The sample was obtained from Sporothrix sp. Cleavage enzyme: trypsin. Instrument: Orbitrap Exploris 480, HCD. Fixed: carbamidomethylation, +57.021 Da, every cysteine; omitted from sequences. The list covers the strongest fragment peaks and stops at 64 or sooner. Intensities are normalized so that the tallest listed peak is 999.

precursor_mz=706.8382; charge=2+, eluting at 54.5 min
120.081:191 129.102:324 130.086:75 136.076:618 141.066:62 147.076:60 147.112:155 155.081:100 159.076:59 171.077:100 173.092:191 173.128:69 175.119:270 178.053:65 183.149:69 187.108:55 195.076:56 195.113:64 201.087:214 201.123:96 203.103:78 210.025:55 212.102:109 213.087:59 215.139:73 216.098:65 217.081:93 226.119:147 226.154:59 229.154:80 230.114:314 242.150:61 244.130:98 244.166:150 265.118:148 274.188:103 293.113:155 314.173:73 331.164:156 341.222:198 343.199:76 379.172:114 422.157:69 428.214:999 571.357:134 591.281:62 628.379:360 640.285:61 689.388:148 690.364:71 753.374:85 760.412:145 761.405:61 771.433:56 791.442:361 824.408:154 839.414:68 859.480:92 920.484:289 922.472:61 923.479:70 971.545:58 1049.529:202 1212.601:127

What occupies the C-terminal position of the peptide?
It is arginine (R).

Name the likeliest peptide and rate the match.
AEYEEYGPSIVR (99%)

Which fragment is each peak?
136.08 = imm. Y, 173.09 = a2, 175.12 = y1, 201.09 = b2, 274.19 = y2, 422.16 = int. EYE, 571.36 = y5, 628.38 = y6, 791.44 = y7, 920.48 = y8, 1049.53 = y9, 1212.60 = y10

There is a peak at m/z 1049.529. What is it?
The peak at m/z 1049.529 is y9: the last 9 residues (EEYGPSIVR), charge 1+.

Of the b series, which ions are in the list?
b2.

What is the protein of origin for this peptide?
Actin-related protein 3 (ARP3, A0ABP0D076, Sporothrix eucalyptigena), residues 416 to 427; number of other genes with the same peptide: 1.